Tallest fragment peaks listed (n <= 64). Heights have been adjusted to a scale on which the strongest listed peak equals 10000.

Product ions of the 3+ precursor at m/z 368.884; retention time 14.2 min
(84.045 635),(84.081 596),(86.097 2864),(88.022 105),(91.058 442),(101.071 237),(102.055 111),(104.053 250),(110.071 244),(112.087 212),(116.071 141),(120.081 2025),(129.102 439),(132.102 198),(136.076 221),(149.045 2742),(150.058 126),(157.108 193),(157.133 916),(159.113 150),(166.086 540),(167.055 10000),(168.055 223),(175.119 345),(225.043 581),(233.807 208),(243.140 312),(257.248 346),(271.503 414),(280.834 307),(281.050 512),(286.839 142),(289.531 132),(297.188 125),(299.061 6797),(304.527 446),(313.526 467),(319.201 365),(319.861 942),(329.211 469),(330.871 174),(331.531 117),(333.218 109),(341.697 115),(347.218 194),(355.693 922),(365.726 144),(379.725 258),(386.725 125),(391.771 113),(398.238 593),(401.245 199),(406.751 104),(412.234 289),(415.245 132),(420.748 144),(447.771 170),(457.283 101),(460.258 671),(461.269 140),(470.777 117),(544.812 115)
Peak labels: 86.097 (L/I immonium), 112.087 (R-NH3 immonium), 120.081 (F immonium), 157.108 (b2++), 166.086 (y1), 355.693 (b6-NH3++), 412.234 (b7-NH3++), 420.748 (b7++)
Matches:
1. RRGSRNLVF, 80%
Observed mass: 1103.630 Da

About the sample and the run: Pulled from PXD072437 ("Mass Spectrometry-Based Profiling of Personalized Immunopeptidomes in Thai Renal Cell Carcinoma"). The specimen is from Homo sapiens. Data were acquired on peptides that had not been treated with a protease. Which instrument? Q Exactive HF.